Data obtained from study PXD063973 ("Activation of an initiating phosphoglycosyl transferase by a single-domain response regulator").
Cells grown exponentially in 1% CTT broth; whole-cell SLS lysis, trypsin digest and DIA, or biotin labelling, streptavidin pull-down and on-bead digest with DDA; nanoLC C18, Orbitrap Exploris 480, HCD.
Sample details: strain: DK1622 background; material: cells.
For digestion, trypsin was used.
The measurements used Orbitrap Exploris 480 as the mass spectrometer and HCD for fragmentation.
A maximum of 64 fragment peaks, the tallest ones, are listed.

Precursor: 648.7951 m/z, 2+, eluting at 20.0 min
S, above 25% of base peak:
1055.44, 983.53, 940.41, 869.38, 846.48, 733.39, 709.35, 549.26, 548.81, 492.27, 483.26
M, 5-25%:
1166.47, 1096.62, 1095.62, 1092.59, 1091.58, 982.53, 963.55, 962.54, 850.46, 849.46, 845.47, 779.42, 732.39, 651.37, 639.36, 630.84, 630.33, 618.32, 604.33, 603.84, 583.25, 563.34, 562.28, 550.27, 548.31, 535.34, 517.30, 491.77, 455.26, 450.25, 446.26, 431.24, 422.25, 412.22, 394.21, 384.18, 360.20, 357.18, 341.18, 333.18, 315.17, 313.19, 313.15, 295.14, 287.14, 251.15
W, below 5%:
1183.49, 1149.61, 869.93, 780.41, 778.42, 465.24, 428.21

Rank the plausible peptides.
LQDAC(cam)FMAGAGR
Conf.: 0.99

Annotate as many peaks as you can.
357.18 → b3
360.20 → y4
428.21 → b4
431.24 → y5
562.28 → y6
583.25 → y11-H2O 2+
709.35 → y7
869.38 → y8
940.41 → y9
1055.44 → y10
1166.47 → y11-NH3
1183.49 → y11

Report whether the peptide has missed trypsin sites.
None were missed.

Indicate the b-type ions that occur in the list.
b3 and b4.